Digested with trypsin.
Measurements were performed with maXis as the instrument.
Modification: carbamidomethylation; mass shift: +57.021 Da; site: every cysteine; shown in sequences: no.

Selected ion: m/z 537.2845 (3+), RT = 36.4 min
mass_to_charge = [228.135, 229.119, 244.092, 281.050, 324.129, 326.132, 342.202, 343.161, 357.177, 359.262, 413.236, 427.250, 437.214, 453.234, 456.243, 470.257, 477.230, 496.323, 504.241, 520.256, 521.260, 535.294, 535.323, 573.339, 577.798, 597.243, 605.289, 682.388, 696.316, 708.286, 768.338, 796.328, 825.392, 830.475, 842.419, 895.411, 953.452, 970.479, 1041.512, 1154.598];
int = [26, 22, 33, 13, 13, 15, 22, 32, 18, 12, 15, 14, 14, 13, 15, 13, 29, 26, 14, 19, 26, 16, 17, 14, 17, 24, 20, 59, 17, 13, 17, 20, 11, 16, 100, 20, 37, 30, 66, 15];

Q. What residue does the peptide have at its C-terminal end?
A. Lysine, i.e. K.

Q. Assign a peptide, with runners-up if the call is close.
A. {"VQDLLAQCGEHLVK": 0.99}

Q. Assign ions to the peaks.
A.
| m/z | ion |
|---|---|
| 228.135 | b2 |
| 229.119 | int DL |
| 244.092 | int QD |
| 324.129 | int GEH |
| 326.132 | b3-NH3 |
| 342.202 | int DLL |
| 343.161 | b3 |
| 357.177 | int QDL |
| 359.262 | y3 |
| 413.236 | int DLLA |
| 437.214 | int GEHL |
| 456.243 | b4 |
| 470.257 | int QDLL |
| 477.230 | y8-NH3^2 |
| 496.323 | y4 |
| 521.260 | y9^2 |
| 577.798 | y10^2 |
| 682.388 | y6 |
| 825.392 | y7-NH3 |
| 842.419 | y7 |
| 953.452 | y8-NH3 |
| 970.479 | y8 |
| 1041.512 | y9 |
| 1154.598 | y10 |

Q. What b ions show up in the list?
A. b2, b3 and b4.

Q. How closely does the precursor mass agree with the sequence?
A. By calculation the m/z is 537.2837, which means an error of +1.4 ppm.

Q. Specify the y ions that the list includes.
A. y3, y4, y6, y7, y8, y9 and y10.

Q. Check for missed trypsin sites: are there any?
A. The peptide contains none.